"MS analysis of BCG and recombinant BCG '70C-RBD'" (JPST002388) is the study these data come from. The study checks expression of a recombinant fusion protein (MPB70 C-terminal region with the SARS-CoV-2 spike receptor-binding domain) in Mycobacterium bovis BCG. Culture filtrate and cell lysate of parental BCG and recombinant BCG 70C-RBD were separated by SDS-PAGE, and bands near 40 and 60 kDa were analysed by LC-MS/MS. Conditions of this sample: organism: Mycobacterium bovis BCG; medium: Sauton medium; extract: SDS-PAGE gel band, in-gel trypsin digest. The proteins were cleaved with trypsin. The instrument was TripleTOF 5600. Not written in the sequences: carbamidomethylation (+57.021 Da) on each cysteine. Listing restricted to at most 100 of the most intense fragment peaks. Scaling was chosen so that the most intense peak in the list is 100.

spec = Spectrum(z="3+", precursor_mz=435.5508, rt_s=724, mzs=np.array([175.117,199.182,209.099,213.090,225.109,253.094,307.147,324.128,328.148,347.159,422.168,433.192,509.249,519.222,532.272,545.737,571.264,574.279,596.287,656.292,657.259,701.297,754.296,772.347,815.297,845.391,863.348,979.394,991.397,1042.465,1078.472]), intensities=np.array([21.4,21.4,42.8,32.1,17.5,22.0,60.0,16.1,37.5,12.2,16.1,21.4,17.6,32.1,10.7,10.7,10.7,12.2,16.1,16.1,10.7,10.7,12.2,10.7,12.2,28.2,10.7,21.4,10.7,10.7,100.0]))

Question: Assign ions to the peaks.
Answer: 307.147 is y(2) +CK | 422.168 is y(3) +D | 519.222 is y(4) +P | 656.292 is y(5) +H | 979.394 is y(8) +DHA | 1078.472 is y(9) +V | 596.287 is y(10)++ +L | 199.182 is a(2) | 253.094 is int DH | 324.128 is int DHA

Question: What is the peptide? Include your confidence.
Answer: LLVDHAHPDCK (confidence 99%)